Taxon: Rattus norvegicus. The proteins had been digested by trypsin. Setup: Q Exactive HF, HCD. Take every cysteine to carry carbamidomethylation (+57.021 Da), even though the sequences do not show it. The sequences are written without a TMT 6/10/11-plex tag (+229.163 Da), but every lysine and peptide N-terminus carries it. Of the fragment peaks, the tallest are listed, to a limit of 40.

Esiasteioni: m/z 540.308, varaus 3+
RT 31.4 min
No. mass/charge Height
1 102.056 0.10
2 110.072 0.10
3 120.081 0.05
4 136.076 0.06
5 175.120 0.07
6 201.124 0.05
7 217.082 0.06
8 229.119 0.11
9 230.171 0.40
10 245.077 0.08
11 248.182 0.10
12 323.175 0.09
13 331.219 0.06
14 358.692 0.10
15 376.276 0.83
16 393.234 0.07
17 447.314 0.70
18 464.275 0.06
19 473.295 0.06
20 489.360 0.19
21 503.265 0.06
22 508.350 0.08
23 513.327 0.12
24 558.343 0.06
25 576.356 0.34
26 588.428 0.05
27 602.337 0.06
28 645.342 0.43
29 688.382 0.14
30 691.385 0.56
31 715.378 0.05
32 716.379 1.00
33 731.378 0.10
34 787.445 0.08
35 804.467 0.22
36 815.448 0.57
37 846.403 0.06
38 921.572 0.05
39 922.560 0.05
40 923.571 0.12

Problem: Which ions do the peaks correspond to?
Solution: 102.06: Imm-E | 201.12: internal LD-CO | 217.08: internal DE-CO | 229.12: internal LD | 230.17: whole tag | 245.08: internal DE | 331.22: b1 | 376.28: y1 | 447.31: y2 | 558.34: y3-H2O | 576.36: y3 | 645.34: b5 | 688.38: a6 | 691.39: y4 | 716.38: b6 | 787.45: y5-NH3 | 804.47: y5 | 815.45: b7

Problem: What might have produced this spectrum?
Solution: TGAEGAVLDEAK (prob. 0.99)

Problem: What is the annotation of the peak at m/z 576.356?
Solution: Assignment for m/z 576.356: y3, i.e. the last 3 residues (EAK), charge 1+.

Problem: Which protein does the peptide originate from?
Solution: Kinesin-1 heavy chain (Kif5b, Q2PQA9), residues 241 to 252 (other genes whose proteins hold it: 2).